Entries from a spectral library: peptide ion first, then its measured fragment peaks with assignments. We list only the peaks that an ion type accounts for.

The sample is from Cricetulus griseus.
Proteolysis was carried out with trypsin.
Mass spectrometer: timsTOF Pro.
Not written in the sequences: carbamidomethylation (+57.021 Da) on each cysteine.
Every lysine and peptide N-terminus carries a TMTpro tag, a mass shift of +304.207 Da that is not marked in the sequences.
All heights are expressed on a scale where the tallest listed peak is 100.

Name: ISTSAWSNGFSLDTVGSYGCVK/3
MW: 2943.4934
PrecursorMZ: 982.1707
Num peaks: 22
120.082 32 imm(F)
136.074 29 imm(Y)
159.093 100 imm(W)
418.297 7 b1
451.317 12 y1
550.387 18 y2
606.381 10 b3
693.404 11 b4
710.412 15 y3
764.450 57 b5
767.439 83 y4
930.507 28 y5
950.528 52 b6
1017.536 6 y6
1037.563 17 b7
1074.555 65 y7
1134.595 7 b8-NH3
1151.598 11 b8
1191.592 10 b9-NH3
1389.689 25 y10
1736.861 9 y13
1754.865 7 b14-NH3
Confidence: 0.99

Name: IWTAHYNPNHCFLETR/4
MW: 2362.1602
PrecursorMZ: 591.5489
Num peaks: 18
110.073 100 imm(H)
112.086 5 imm(R-NH3)
136.077 18 imm(Y)
175.120 6 y1
276.168 2 y2
390.303 2 a1
405.211 2 y3
418.299 6 b1
518.291 4 y4
538.801 2 b6^2
665.357 7 y5
687.424 3 b3-H2O
705.427 9 b3
776.459 9 b4
825.397 12 y6
885.528 3 a5
913.523 3 b5
962.452 4 y7
Confidence: 0.99